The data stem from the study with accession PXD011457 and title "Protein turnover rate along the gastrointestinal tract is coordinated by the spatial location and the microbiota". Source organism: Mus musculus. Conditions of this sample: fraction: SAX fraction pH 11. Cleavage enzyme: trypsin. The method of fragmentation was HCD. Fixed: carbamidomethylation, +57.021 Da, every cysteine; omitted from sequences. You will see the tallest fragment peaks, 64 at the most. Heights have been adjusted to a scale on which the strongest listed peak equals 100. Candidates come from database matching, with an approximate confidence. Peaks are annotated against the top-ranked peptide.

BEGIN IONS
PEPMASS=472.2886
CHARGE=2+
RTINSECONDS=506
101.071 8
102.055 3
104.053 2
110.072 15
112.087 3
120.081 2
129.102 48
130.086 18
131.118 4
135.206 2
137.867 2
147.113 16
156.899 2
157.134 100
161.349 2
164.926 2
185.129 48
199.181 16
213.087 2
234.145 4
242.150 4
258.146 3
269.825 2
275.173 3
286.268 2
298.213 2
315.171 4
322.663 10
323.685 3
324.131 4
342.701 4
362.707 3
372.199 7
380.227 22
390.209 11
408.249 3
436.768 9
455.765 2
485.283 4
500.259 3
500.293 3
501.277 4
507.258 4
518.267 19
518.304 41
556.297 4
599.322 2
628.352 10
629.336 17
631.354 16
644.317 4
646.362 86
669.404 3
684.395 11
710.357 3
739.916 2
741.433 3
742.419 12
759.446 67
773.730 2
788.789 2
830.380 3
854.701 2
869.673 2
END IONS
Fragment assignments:
101.071 → Imm-Q
112.087 → Imm-R-NH3
129.102 → y1-H2O
130.086 → y1-NH3
147.113 → y1
157.134 → a2
185.129 → b2
242.150 → int. IQ
258.146 → y2-NH3
275.173 → y2
298.213 → b3
315.171 → y5-NH3^2+
323.685 → y5^2+
372.199 → int. QSR
380.227 → y6^2+
436.768 → y7^2+
485.283 → int. IQSR
500.259 → int. QSRQ
500.293 → y4-H2O
501.277 → y4-NH3
518.304 → y4
628.352 → y5-H2O
629.336 → y5-NH3
646.362 → y5
669.404 → b6
741.433 → y6-H2O
742.419 → y6-NH3
759.446 → y6
Ranked matches:
1. ALIQSRQK [firm, 99%]
Mods: none
Elemental formula: C40H74N14O12
Mass error: +1.7 ppm
Protein match: DnaJ homolog subfamily C member 9 (Dnajc9, Q91WN1)
Position in protein: 218-225
Organism: Mus musculus
Observed mass: 942.563 Da